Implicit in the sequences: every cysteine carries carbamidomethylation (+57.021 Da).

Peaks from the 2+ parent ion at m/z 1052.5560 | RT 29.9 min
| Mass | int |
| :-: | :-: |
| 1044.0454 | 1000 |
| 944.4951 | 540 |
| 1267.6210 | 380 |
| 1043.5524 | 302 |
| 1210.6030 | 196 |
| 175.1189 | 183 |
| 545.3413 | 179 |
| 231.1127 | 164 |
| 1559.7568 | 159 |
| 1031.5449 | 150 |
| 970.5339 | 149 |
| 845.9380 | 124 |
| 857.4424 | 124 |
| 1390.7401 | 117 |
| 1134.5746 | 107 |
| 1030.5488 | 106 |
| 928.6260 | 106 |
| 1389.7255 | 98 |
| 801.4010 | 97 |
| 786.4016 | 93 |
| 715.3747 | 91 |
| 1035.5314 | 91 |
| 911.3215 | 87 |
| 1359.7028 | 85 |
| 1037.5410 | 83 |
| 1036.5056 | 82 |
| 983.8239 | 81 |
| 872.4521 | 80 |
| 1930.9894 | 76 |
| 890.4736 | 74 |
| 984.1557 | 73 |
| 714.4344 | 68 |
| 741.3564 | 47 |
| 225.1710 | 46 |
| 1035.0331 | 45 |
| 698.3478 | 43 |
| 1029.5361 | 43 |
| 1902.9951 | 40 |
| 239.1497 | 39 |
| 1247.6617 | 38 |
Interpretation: RLQTSEAALSSSQAEVASLR
Est. probability: 90%
Also possible: none
Theoretical neutral mass: 2103.0920 Da | Error: +2.6 ppm | Bonds covered: 7 of 19 | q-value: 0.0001 | From protein: Kinesin-like protein KIFC1 (KIFC1, Q9BW19) | Observed mass: 2103.097 Da
Annotation: 1044.0454 p-NH3++, 1043.5524 p-H2O++, 175.1189 y1, 545.3413 y5, 1559.7568 b15, 970.5339 b9, 857.4424 b8, 1390.7401 y14 isotope, 1134.5746 y11, 1389.7255 y14, 786.4016 b7, 715.3747 b6, 1359.7028 b13, 1930.9894 y19-NH3, 698.3478 b6-NH3, 1029.5361 y10-H2O, 1247.6617 y12

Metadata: The sample originates from Homo sapiens. Sample details: strain: HEK293T; material: cells; treatment: paclitaxel (mitotic arrest); time: mitosis; medium: DMEM with 10% fetal bovine serum; extract: anti-FLAG immunoprecipitation, in-gel digest. enzyme=trypsin. MS2 spectra: HCD, acquired on Q Exactive HF.